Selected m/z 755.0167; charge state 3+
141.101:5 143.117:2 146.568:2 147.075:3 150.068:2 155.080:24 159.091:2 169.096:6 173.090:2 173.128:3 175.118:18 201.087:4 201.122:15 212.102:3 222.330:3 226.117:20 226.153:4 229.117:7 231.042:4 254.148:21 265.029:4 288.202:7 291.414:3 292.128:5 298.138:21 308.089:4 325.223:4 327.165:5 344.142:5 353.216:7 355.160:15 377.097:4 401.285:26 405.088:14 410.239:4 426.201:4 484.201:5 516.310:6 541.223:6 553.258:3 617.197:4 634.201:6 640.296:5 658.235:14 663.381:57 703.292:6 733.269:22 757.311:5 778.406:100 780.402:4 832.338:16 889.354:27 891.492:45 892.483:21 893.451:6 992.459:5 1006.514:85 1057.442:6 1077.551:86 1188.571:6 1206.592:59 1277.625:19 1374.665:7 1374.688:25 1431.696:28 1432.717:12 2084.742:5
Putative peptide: C(+305.07)APGVVGPAEADIDFDIIR [80%]
Peak assignments: 778.406 y6 | 1077.551 y9 | 1006.514 y8 | 1206.592 y10 | 663.381 y5 | 891.492 y7 | 1431.696 y13 | 889.354 b7 | 401.285 y3 | 1374.688 y12 | 155.080 int. PG | 733.269 b5 | 298.138 int. PAE | 254.148 int. PGV | 226.117 int. APG | 1277.625 y11 | 175.118 y1 | 832.338 b6 | 201.122 int. DI-CO | 355.160 int. GPAE | 288.202 y2 | 229.117 int. DI | 353.216 int. PGVV | 634.201 b4 | 516.310 y4 | 1057.442 b9 | 169.096 int. AP | 1188.571 y10-H2O | 484.201 int. PAEAD | 141.101 int. AP-CO | 344.142 int. DID | 410.239 int. PGVVG | 201.087 int. AE | 173.090 int. AE-CO

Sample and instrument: The sample was obtained from Homo sapiens. Proteolysis: trypsin. The experiment used Q Exactive as its mass spectrometer. The software merged each recognised isotope cluster into one peak at charge 1.